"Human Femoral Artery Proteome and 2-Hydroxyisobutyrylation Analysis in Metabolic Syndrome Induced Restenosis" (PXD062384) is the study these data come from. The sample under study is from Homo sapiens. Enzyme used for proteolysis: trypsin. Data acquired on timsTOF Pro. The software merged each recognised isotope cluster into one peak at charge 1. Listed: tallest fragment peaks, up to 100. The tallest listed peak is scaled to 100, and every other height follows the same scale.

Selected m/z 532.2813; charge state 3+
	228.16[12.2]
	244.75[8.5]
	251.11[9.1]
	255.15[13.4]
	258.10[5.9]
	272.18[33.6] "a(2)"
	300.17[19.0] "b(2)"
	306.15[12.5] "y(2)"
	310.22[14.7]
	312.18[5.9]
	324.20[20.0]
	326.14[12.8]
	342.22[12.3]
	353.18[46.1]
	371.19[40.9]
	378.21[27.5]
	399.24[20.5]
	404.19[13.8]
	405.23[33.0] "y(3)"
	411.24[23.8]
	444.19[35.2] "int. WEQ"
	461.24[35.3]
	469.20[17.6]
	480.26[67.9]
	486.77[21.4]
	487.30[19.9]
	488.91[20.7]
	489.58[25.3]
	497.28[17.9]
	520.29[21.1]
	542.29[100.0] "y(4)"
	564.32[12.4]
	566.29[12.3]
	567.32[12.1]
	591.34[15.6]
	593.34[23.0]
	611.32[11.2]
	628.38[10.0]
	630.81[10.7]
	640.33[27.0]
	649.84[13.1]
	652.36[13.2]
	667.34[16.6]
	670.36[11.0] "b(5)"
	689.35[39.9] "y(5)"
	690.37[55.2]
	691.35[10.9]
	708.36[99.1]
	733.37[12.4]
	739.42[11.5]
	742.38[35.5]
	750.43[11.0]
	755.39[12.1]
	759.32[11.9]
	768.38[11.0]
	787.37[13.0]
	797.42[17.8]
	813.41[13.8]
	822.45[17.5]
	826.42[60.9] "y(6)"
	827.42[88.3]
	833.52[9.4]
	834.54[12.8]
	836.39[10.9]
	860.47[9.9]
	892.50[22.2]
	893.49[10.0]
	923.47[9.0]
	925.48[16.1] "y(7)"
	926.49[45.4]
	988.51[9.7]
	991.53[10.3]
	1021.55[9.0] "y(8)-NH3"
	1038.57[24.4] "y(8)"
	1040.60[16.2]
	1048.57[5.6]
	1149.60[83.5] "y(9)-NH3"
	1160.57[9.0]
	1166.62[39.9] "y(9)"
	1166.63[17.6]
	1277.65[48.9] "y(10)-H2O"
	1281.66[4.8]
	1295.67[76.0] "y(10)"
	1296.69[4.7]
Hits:
- LWEQLVHFHVMR: 99%
Mods: none
Precursor error: -1.1 ppm
Intensity explained: 32%
Backbone bonds with an ion: 9 of 11
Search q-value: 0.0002
Protein match: Proteasome assembly chaperone 4 (PSMG4, Q5JS54)